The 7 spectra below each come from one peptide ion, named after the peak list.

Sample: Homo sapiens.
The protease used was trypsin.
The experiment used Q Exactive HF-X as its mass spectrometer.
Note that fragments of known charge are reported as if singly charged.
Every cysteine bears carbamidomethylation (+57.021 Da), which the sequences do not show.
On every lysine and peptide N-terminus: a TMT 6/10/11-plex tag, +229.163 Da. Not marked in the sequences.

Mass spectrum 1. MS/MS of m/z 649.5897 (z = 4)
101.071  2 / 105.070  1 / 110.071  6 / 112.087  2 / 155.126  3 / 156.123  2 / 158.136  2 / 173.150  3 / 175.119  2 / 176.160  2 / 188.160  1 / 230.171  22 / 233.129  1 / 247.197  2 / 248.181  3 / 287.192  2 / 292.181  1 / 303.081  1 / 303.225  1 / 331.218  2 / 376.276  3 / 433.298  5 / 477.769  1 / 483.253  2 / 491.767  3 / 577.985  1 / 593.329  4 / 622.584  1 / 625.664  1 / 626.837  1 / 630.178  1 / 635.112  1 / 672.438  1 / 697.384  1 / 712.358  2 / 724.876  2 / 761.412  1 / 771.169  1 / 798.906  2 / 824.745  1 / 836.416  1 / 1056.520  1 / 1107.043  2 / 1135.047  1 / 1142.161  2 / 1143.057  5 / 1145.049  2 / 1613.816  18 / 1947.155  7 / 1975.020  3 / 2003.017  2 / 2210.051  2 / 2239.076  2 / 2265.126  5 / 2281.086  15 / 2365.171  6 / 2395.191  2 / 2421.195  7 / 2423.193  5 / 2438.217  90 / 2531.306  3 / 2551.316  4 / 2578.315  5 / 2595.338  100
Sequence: THTQERPYKCNECGK
P(correct): 0.90
Labelled peaks:
101.071  2 immonium Q / 105.070  1 unassigned / 110.071  6 immonium H / 112.087  2 immonium R-17 / 155.126  3 unassigned / 156.123  2 unassigned / 158.136  2 unassigned / 173.150  3 unassigned / 175.119  2 unassigned / 176.160  2 unassigned / 188.160  1 unassigned / 230.171  22 tag ion / 233.129  1 unassigned / 247.197  2 unassigned / 248.181  3 unassigned / 287.192  2 unassigned / 292.181  1 unassigned / 303.081  1 unassigned / 303.225  1 a1 / 331.218  2 b1 / 376.276  3 y1 / 433.298  5 y2 / 477.769  1 unassigned / 483.253  2 b6-17^2 / 491.767  3 b6^2 / 577.985  1 unassigned / 593.329  4 y3 / 622.584  1 unassigned / 625.664  1 unassigned / 626.837  1 unassigned / 630.178  1 unassigned / 635.112  1 unassigned / 672.438  1 unassigned / 697.384  1 b4 / 712.358  2 unassigned / 724.876  2 unassigned / 761.412  1 unassigned / 771.169  1 unassigned / 798.906  2 y9-17^2 / 824.745  1 unassigned / 836.416  1 y5 / 1056.520  1 unassigned / 1107.043  2 unassigned / 1135.047  1 unassigned / 1142.161  2 unassigned / 1143.057  5 unassigned / 1145.049  2 unassigned / 1613.816  18 y9 / 1947.155  7 unassigned / 1975.020  3 a12 / 2003.017  2 b12 / 2210.051  2 unassigned / 2239.076  2 unassigned / 2265.126  5 y14 / 2281.086  15 unassigned / 2365.171  6 unassigned / 2395.191  2 unassigned / 2421.195  7 unassigned / 2423.193  5 unassigned / 2438.217  90 unassigned / 2531.306  3 unassigned / 2551.316  4 unassigned / 2578.315  5 unassigned / 2595.338  100 precursor

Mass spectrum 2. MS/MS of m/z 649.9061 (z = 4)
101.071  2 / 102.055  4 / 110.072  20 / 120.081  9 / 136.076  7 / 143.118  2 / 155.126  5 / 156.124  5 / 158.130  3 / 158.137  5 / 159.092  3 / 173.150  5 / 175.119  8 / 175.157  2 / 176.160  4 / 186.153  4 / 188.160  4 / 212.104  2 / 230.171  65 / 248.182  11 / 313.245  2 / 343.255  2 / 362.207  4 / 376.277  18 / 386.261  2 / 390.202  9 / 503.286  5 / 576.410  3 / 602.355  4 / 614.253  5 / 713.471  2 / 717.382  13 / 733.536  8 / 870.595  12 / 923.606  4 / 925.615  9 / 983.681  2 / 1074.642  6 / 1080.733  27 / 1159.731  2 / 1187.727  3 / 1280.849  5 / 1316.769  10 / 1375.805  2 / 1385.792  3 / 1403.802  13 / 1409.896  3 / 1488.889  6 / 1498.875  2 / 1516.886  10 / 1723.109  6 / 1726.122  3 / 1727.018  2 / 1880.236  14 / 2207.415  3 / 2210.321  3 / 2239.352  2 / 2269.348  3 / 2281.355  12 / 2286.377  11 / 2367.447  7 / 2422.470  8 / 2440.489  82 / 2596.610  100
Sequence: CLVDKLESLPLHKK
P(correct): 0.99
Labelled peaks:
101.071  2 unassigned / 102.055  4 immonium E / 110.072  20 immonium H / 120.081  9 unassigned / 136.076  7 unassigned / 143.118  2 unassigned / 155.126  5 unassigned / 156.124  5 unassigned / 158.130  3 unassigned / 158.137  5 unassigned / 159.092  3 unassigned / 173.150  5 unassigned / 175.119  8 unassigned / 175.157  2 unassigned / 176.160  4 unassigned / 186.153  4 unassigned / 188.160  4 unassigned / 212.104  2 unassigned / 230.171  65 tag ion / 248.182  11 unassigned / 313.245  2 unassigned / 343.255  2 unassigned / 362.207  4 a1 / 376.277  18 y1 / 386.261  2 unassigned / 390.202  9 b1 / 503.286  5 b2 / 576.410  3 unassigned / 602.355  4 b3 / 614.253  5 unassigned / 713.471  2 unassigned / 717.382  13 b4 / 733.536  8 y2 / 870.595  12 y3 / 923.606  4 unassigned / 925.615  9 unassigned / 983.681  2 y4 / 1074.642  6 b5 / 1080.733  27 y5 / 1159.731  2 a6 / 1187.727  3 b6 / 1280.849  5 y7 / 1316.769  10 b7 / 1375.805  2 a8 / 1385.792  3 b8-18 / 1403.802  13 b8 / 1409.896  3 y8 / 1488.889  6 a9 / 1498.875  2 b9-18 / 1516.886  10 b9 / 1723.109  6 unassigned / 1726.122  3 unassigned / 1727.018  2 b11 / 1880.236  14 y10 / 2207.415  3 y13 / 2210.321  3 unassigned / 2239.352  2 unassigned / 2269.348  3 unassigned / 2281.355  12 unassigned / 2286.377  11 unassigned / 2367.447  7 unassigned / 2422.470  8 unassigned / 2440.489  82 unassigned / 2596.610  100 precursor

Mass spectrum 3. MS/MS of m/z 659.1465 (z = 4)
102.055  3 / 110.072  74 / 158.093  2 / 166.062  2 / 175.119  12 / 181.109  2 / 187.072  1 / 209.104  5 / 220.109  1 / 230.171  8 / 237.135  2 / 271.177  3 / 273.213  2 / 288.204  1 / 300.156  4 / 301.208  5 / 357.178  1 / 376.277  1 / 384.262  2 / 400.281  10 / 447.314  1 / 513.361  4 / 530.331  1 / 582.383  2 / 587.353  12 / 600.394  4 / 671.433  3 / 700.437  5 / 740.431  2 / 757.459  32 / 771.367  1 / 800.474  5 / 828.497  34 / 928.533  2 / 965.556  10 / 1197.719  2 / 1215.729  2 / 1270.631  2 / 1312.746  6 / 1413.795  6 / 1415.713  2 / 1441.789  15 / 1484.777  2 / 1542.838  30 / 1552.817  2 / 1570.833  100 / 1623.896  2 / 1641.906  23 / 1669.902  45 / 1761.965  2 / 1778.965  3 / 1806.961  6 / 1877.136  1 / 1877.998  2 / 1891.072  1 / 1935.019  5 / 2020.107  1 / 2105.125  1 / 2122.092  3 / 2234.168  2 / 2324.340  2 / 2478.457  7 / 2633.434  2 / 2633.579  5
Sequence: AGGFLMKKELNYFAK
P(correct): 0.90
Labelled peaks:
102.055  3 immonium E / 110.072  74 unassigned / 158.093  2 unassigned / 166.062  2 unassigned / 175.119  12 unassigned / 181.109  2 unassigned / 187.072  1 unassigned / 209.104  5 unassigned / 220.109  1 unassigned / 230.171  8 tag ion / 237.135  2 unassigned / 271.177  3 unassigned / 273.213  2 a1 / 288.204  1 unassigned / 300.156  4 unassigned / 301.208  5 b1 / 357.178  1 unassigned / 376.277  1 y1 / 384.262  2 unassigned / 400.281  10 unassigned / 447.314  1 y2 / 513.361  4 unassigned / 530.331  1 unassigned / 582.383  2 unassigned / 587.353  12 unassigned / 600.394  4 unassigned / 671.433  3 unassigned / 700.437  5 unassigned / 740.431  2 unassigned / 757.459  32 unassigned / 771.367  1 unassigned / 800.474  5 unassigned / 828.497  34 unassigned / 928.533  2 unassigned / 965.556  10 unassigned / 1197.719  2 unassigned / 1215.729  2 unassigned / 1270.631  2 unassigned / 1312.746  6 unassigned / 1413.795  6 unassigned / 1415.713  2 unassigned / 1441.789  15 unassigned / 1484.777  2 unassigned / 1542.838  30 unassigned / 1552.817  2 unassigned / 1570.833  100 unassigned / 1623.896  2 unassigned / 1641.906  23 unassigned / 1669.902  45 unassigned / 1761.965  2 unassigned / 1778.965  3 unassigned / 1806.961  6 unassigned / 1877.136  1 b11 / 1877.998  2 unassigned / 1891.072  1 unassigned / 1935.019  5 unassigned / 2020.107  1 unassigned / 2105.125  1 unassigned / 2122.092  3 unassigned / 2234.168  2 unassigned / 2324.340  2 unassigned / 2478.457  7 unassigned / 2633.434  2 unassigned / 2633.579  5 precursor

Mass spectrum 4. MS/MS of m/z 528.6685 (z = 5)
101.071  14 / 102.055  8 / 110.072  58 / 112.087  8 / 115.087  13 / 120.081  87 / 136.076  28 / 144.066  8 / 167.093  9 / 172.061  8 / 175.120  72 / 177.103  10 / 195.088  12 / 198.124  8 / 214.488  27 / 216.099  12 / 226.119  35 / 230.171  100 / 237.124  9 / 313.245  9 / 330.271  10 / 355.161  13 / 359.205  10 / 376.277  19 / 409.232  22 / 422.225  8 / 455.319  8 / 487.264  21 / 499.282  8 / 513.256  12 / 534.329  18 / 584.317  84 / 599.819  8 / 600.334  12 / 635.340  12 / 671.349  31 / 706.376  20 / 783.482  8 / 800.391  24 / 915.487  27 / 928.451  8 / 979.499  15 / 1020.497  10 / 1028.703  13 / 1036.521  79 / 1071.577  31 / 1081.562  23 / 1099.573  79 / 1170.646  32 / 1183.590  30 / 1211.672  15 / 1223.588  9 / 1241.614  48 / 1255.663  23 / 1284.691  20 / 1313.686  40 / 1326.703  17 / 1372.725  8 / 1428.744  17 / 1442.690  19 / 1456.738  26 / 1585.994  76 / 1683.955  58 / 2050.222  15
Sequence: EQGSQRPSVGGSGFGHNYRPHR
P(correct): 0.90
Labelled peaks:
101.071  14 immonium Q / 102.055  8 immonium E / 110.072  58 immonium H / 112.087  8 immonium R-17 / 115.087  13 unassigned / 120.081  87 immonium F / 136.076  28 immonium Y / 144.066  8 unassigned / 167.093  9 unassigned / 172.061  8 unassigned / 175.120  72 y1 / 177.103  10 unassigned / 195.088  12 unassigned / 198.124  8 unassigned / 214.488  27 unassigned / 216.099  12 unassigned / 226.119  35 unassigned / 230.171  100 tag ion / 237.124  9 unassigned / 313.245  9 unassigned / 330.271  10 unassigned / 355.161  13 unassigned / 359.205  10 unassigned / 376.277  19 unassigned / 409.232  22 y3 / 422.225  8 unassigned / 455.319  8 unassigned / 487.264  21 unassigned / 499.282  8 unassigned / 513.256  12 unassigned / 534.329  18 unassigned / 584.317  84 unassigned / 599.819  8 b9^2 / 600.334  12 unassigned / 635.340  12 unassigned / 671.349  31 unassigned / 706.376  20 unassigned / 783.482  8 unassigned / 800.391  24 unassigned / 915.487  27 b6 / 928.451  8 unassigned / 979.499  15 y7 / 1020.497  10 unassigned / 1028.703  13 unassigned / 1036.521  79 y8 / 1071.577  31 a8 / 1081.562  23 b8-18 / 1099.573  79 b8 / 1170.646  32 unassigned / 1183.590  30 y9 / 1211.672  15 unassigned / 1223.588  9 y10-17 / 1241.614  48 unassigned / 1255.663  23 b10 / 1284.691  20 unassigned / 1313.686  40 unassigned / 1326.703  17 unassigned / 1372.725  8 unassigned / 1428.744  17 a13 / 1442.690  19 unassigned / 1456.738  26 b13 / 1585.994  76 unassigned / 1683.955  58 unassigned / 2050.222  15 unassigned

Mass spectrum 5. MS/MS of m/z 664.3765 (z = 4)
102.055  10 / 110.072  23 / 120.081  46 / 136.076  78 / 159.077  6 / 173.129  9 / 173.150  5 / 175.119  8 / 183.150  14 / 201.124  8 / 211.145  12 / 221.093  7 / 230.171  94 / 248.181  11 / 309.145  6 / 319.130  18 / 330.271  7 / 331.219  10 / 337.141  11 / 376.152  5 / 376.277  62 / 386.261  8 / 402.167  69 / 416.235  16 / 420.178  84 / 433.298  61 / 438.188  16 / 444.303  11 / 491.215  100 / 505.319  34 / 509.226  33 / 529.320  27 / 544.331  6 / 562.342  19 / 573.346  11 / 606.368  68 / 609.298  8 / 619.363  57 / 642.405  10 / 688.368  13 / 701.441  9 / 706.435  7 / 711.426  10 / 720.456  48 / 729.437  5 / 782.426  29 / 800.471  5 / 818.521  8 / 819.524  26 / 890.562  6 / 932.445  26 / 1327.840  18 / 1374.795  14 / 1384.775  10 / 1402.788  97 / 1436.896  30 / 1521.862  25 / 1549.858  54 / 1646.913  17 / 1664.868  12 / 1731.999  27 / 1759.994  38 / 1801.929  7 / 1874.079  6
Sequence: TIEDEDLKFPLIYGEGK
P(correct): 0.99
Labelled peaks:
102.055  10 immonium E / 110.072  23 unassigned / 120.081  46 immonium F / 136.076  78 immonium Y / 159.077  6 unassigned / 173.129  9 unassigned / 173.150  5 unassigned / 175.119  8 unassigned / 183.150  14 unassigned / 201.124  8 unassigned / 211.145  12 unassigned / 221.093  7 unassigned / 230.171  94 tag ion / 248.181  11 unassigned / 309.145  6 unassigned / 319.130  18 unassigned / 330.271  7 unassigned / 331.219  10 b1 / 337.141  11 unassigned / 376.152  5 unassigned / 376.277  62 y1 / 386.261  8 unassigned / 402.167  69 unassigned / 416.235  16 unassigned / 420.178  84 unassigned / 433.298  61 y2 / 438.188  16 unassigned / 444.303  11 b2 / 491.215  100 unassigned / 505.319  34 unassigned / 509.226  33 unassigned / 529.320  27 unassigned / 544.331  6 y3-18 / 562.342  19 y3 / 573.346  11 b3 / 606.368  68 unassigned / 609.298  8 unassigned / 619.363  57 y4 / 642.405  10 unassigned / 688.368  13 b4 / 701.441  9 unassigned / 706.435  7 unassigned / 711.426  10 unassigned / 720.456  48 unassigned / 729.437  5 unassigned / 782.426  29 y5 / 800.471  5 unassigned / 818.521  8 unassigned / 819.524  26 unassigned / 890.562  6 unassigned / 932.445  26 b6 / 1327.840  18 unassigned / 1374.795  14 a8 / 1384.775  10 b8-18 / 1402.788  97 b8 / 1436.896  30 unassigned / 1521.862  25 a9 / 1549.858  54 b9 / 1646.913  17 b10 / 1664.868  12 unassigned / 1731.999  27 a11 / 1759.994  38 b11 / 1801.929  7 unassigned / 1874.079  6 unassigned

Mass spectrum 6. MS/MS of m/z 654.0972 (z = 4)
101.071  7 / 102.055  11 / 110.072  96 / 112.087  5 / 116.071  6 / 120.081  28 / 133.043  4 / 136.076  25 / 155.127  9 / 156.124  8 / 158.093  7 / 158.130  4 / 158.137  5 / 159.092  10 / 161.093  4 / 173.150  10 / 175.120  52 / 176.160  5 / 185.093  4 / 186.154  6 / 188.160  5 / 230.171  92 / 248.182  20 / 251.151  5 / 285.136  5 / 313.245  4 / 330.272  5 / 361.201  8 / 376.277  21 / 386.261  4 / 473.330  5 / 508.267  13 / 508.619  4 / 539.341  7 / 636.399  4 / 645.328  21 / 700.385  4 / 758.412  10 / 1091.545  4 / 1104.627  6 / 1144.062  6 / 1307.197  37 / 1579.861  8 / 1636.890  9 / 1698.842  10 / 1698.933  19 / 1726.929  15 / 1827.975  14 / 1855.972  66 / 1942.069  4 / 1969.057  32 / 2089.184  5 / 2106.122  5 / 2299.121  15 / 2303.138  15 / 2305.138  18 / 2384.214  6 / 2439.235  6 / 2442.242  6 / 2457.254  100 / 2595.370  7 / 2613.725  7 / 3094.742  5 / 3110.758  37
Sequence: CKEKCEGFELHFWR
P(correct): 0.99
Labelled peaks:
101.071  7 unassigned / 102.055  11 immonium E / 110.072  96 immonium H / 112.087  5 immonium R-17 / 116.071  6 unassigned / 120.081  28 immonium F / 133.043  4 immonium C(cam) / 136.076  25 unassigned / 155.127  9 unassigned / 156.124  8 unassigned / 158.093  7 y1-17 / 158.130  4 unassigned / 158.137  5 unassigned / 159.092  10 immonium W / 161.093  4 unassigned / 173.150  10 unassigned / 175.120  52 y1 / 176.160  5 unassigned / 185.093  4 unassigned / 186.154  6 unassigned / 188.160  5 unassigned / 230.171  92 tag ion / 248.182  20 unassigned / 251.151  5 unassigned / 285.136  5 unassigned / 313.245  4 unassigned / 330.272  5 unassigned / 361.201  8 y2 / 376.277  21 unassigned / 386.261  4 unassigned / 473.330  5 unassigned / 508.267  13 y3 / 508.619  4 unassigned / 539.341  7 unassigned / 636.399  4 unassigned / 645.328  21 y4 / 700.385  4 unassigned / 758.412  10 y5 / 1091.545  4 y8 / 1104.627  6 unassigned / 1144.062  6 unassigned / 1307.197  37 precursor^2 / 1579.861  8 b7 / 1636.890  9 unassigned / 1698.842  10 unassigned / 1698.933  19 a8 / 1726.929  15 b8 / 1827.975  14 a9 / 1855.972  66 b9 / 1942.069  4 unassigned / 1969.057  32 b10 / 2089.184  5 unassigned / 2106.122  5 b11 / 2299.121  15 unassigned / 2303.138  15 unassigned / 2305.138  18 unassigned / 2384.214  6 unassigned / 2439.235  6 unassigned / 2442.242  6 unassigned / 2457.254  100 unassigned / 2595.370  7 unassigned / 2613.725  7 unassigned / 3094.742  5 unassigned / 3110.758  37 unassigned

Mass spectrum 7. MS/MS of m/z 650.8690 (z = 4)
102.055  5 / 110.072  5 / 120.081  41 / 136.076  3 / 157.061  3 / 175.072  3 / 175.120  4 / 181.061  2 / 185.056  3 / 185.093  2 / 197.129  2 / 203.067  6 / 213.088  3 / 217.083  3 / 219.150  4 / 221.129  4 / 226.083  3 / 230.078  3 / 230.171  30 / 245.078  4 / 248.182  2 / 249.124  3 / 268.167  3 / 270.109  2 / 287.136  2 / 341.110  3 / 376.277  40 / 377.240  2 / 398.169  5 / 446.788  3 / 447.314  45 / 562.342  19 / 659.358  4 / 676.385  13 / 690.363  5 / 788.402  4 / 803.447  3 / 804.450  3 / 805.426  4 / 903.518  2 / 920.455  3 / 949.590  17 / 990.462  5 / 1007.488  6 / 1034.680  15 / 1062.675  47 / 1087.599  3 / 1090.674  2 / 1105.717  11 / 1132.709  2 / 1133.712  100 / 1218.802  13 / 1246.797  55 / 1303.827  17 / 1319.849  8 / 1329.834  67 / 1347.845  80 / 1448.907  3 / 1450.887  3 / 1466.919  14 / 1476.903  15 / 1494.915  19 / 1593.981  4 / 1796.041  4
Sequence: FGTKGLAITFVSDENDAK
P(correct): 0.99
Labelled peaks:
102.055  5 immonium E / 110.072  5 unassigned / 120.081  41 immonium F / 136.076  3 unassigned / 157.061  3 unassigned / 175.072  3 internal SD-28 / 175.120  4 unassigned / 181.061  2 unassigned / 185.056  3 internal SD-18 / 185.093  2 unassigned / 197.129  2 unassigned / 203.067  6 internal SD / 213.088  3 unassigned / 217.083  3 internal DE-28 / 219.150  4 unassigned / 221.129  4 internal TF-28 / 226.083  3 unassigned / 230.078  3 internal ND / 230.171  30 tag ion / 245.078  4 internal DE / 248.182  2 unassigned / 249.124  3 internal TF / 268.167  3 unassigned / 270.109  2 unassigned / 287.136  2 unassigned / 341.110  3 unassigned / 376.277  40 y1 / 377.240  2 b1 / 398.169  5 unassigned / 446.788  3 b4^2 / 447.314  45 y2 / 562.342  19 y3 / 659.358  4 y4-17 / 676.385  13 y4 / 690.363  5 unassigned / 788.402  4 y5-17 / 803.447  3 unassigned / 804.450  3 unassigned / 805.426  4 y5 / 903.518  2 unassigned / 920.455  3 y6 / 949.590  17 b5 / 990.462  5 y7-17 / 1007.488  6 y7 / 1034.680  15 a6 / 1062.675  47 b6 / 1087.599  3 unassigned / 1090.674  2 unassigned / 1105.717  11 a7 / 1132.709  2 unassigned / 1133.712  100 b7 / 1218.802  13 a8 / 1246.797  55 b8 / 1303.827  17 unassigned / 1319.849  8 a9 / 1329.834  67 b9-18 / 1347.845  80 b9 / 1448.907  3 unassigned / 1450.887  3 unassigned / 1466.919  14 a10 / 1476.903  15 b10-18 / 1494.915  19 b10 / 1593.981  4 b11 / 1796.041  4 b13